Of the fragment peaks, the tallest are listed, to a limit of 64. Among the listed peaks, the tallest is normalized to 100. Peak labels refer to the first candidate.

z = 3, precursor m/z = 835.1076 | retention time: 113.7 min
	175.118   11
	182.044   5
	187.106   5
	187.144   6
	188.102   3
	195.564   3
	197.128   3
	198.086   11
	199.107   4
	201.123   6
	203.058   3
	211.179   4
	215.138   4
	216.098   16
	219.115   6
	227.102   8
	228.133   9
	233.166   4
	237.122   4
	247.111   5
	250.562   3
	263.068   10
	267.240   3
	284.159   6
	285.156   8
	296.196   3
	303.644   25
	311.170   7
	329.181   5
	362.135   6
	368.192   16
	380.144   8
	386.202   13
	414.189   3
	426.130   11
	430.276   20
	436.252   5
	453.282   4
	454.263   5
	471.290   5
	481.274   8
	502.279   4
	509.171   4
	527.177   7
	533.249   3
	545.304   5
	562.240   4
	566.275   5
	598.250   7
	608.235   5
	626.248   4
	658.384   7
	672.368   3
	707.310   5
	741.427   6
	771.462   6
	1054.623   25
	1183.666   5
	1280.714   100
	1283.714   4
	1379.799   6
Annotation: y1 = 175.118, internal TL-CO = 187.144, internal NT-CO = 188.102, internal VP = 197.128, internal NT-H2O = 198.086, internal PE-CO = 199.107, internal VT = 201.123, internal TL = 215.138, internal NT = 216.098, internal M[Oxidation]V-CO = 219.115, internal PE = 227.102, internal IN = 228.133, internal M[Oxidation]V = 247.111, internal DM[Oxidation] = 263.068, internal PK[Carboxymethyl] = 284.159, b3 = 285.156, internal INT-H2O = 311.170, internal INT = 329.181, internal DM[Oxidation]V = 362.135, b4-H2O = 368.192, internal TYD = 380.144, b4 = 386.202, internal YDM[Oxidation] = 426.130, y4 = 430.276, b5-H2O = 481.274, internal TYDM[Oxidation] = 527.177, y5 = 545.304, y6 = 658.384, y7 = 771.462, y9 = 1054.623, y10 = 1183.666, y11 = 1280.714, y12 = 1379.799
Candidate: GINTLVTYDM[Oxidation]VPEPK[Carboxymethyl]IIDAALR, 75%
Neutral mass: 2502.301 Da

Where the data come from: Species in the dataset: Caenorhabditis elegans and Homo sapiens. Cleaved with trypsin. The measurements used Q Exactive HF as the mass spectrometer and HCD for fragmentation.